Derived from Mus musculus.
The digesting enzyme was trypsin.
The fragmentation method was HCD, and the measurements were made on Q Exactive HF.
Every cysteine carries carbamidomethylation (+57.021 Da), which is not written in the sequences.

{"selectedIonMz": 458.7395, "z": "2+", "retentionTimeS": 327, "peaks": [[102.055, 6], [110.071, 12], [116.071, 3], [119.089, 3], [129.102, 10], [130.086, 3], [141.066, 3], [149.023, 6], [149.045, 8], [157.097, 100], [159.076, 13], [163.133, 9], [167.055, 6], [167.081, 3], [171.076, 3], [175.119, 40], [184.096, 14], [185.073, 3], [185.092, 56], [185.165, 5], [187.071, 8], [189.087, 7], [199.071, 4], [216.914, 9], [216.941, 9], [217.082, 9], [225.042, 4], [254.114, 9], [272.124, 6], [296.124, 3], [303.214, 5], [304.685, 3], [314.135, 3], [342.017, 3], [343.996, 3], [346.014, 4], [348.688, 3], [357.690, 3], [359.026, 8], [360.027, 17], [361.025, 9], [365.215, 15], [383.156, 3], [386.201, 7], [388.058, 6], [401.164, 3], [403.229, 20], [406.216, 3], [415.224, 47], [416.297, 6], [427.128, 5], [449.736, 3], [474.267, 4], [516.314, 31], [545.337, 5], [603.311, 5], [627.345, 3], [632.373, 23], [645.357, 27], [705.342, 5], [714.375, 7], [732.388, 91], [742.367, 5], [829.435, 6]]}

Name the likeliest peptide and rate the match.
SPSEIK[+100.0160]R
ID confidence: firm

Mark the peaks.
- y1, 175.119
- y2, 403.229
- y3, 516.314
- y4, 645.357
- y5, 732.388
- y6, 829.435
- y6(2+), 415.224
- b2, 185.092
- b3, 272.124
- b4, 401.164
- b6, 742.367
- y2-NH3, 386.201
- y4-H2O, 627.345
- y5-H2O, 714.375
- y5-H2O(2+), 357.690
- y6-H2O(2+), 406.216
- b2-H2O, 167.081
- b3-H2O, 254.114
- b4-H2O, 383.156
- a2, 157.097
- precursor-H2O(2+), 449.736
- SE-CO internal, 189.087
- SE-H2O internal, 199.071
- SE internal, 217.082
- PSE-H2O internal, 296.124
- PSE internal, 314.135
- immonium E, 102.055

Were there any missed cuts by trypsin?
No, none.

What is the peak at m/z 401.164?
The peak at m/z 401.164 is the ion b4, which here means the first 4 residues (SPSE), charge 1+.

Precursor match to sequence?
The calculated m/z comes out at 458.7404, for an error of -1.9 ppm.

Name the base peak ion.
m/z 157.097 is assigned as a2, that is, the first 2 residues (SP), charge 1+, minus CO.